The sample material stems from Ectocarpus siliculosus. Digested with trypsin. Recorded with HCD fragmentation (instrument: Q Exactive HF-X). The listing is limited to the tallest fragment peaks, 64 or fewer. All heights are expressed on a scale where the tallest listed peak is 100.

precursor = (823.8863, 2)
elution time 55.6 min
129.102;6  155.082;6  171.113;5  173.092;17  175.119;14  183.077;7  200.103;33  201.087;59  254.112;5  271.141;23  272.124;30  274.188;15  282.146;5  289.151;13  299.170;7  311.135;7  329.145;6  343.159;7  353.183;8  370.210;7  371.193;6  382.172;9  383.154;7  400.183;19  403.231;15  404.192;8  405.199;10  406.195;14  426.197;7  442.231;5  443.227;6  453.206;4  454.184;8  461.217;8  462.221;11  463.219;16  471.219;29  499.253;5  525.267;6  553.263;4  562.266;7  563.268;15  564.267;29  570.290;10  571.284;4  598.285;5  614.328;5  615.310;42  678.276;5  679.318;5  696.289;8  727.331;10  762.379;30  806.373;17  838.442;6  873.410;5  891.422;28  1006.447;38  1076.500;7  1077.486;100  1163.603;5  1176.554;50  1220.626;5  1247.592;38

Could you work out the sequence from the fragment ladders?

The precursor, m/z 823.8863 with charge state 2+, has neutral mass 1645.758 Da.

The y series is read from the C-terminus and starts from water plus a proton (19.018):
y1 175.119: +156.101 = R
y2 274.188: +99.069 = V
y3 403.231: +129.043 = perhaps E
y5 615.310: +212.079 = a mass that would fit D + P
y6 762.379: +147.069 = F
y7 891.422: +129.043 = E
y8 1006.447: +115.025 = D
y9 1077.486: +71.039 = A
y10 1176.554: +99.068 = V
y11 1247.592: +71.038 = A
Step from the last y ion to MH+: 399.17 = residues not identified by this step

Series: b; read from: N-terminus; start: a proton (1.007):
b2 201.087: +200.080 = a mass that would fit A + E
b3 272.124: +71.037 = A
b4 400.183: +128.059 = Q
b5 471.219: +71.036 = A
b6 570.290: +99.071 = V

From these steps alone: <200.080>AQAVADEF<212.079><129.043>VR.

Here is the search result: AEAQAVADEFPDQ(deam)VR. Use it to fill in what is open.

Gap 200.080 -> AE (200.080)
Gap 212.079 -> PD (212.080)
Gap 129.043 -> Q(deam) (129.043)
Whole peptide: calculated 1645.758 Da, measured 1645.758.

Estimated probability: 99%
Annotated peaks: 175.119 is y1; 274.188 is y2; 403.231 is y3; 615.310 is y5; 762.379 is y6; 891.422 is y7; 1006.447 is y8; 1077.486 is y9; 1176.554 is y10; 1247.592 is y11; 201.087 is b2; 272.124 is b3; 400.183 is b4; 471.219 is b5; 570.290 is b6; 598.285 is y5-NH3; 873.410 is y7-H2O; 679.318 is y12-H2O²⁺; 183.077 is b2-H2O; 254.112 is b3-H2O; 382.172 is b4-H2O; 383.154 is b4-NH3; 453.206 is b5-H2O; 553.263 is b6-NH3; 173.092 is a2; 443.227 is a5; 171.113 is int. AV; 200.103 is int. AQ; 271.141 is int. AQA; 299.170 is int. QAV; 311.135 is int. EAQ-H2O; 329.145 is int. EAQ; 370.210 is int. AQAV